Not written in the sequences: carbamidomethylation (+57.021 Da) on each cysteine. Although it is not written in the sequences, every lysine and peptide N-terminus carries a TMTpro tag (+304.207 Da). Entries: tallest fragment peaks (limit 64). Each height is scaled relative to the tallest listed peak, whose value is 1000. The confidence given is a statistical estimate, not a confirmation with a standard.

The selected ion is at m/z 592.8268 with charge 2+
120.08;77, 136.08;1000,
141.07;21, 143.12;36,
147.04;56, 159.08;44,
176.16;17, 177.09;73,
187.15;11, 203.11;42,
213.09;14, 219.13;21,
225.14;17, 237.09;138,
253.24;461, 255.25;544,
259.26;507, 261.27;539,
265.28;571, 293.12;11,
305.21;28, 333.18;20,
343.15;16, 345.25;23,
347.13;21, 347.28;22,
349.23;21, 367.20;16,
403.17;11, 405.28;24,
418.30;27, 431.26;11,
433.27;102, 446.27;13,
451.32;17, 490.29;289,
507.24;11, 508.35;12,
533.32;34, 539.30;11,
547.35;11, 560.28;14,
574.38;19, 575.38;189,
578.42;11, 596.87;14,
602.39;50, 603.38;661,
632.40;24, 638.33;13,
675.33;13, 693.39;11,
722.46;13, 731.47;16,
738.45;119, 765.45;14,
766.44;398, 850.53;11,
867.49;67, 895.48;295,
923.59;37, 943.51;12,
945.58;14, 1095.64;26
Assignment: QGLYELSA (confidence 0.95)
Chemical formula: C47[13C]7H86N10[15N]2O17
Theoretical neutral mass: 1183.6409 Da
Matched intensity: 46%
Cleavages seen: 6 of 7
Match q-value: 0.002
Measured neutral mass: 1183.639 Da
Specificity: one end was not made by the enzyme
Order not fixed by the main ion series: S7-A8
Marked peaks:
imm Y	136.08
y2	177.09
cleaved tag	305.21
a1	405.28
b1	433.27
b2	490.29
a3	575.38
b3	603.38
a4	738.45
b4	766.44
a5	867.49
b5	895.48

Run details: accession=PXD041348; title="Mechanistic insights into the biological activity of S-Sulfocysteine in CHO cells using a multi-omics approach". The sample material stems from Cricetulus griseus. Conditions of this sample: run type: fraction series; strain: CHO-K1 GS; material: cells; extract: tryptic peptides, high pH reversed-phase fraction; fraction: fraction 2. Digestion: trypsin. The instrument was timsTOF Pro.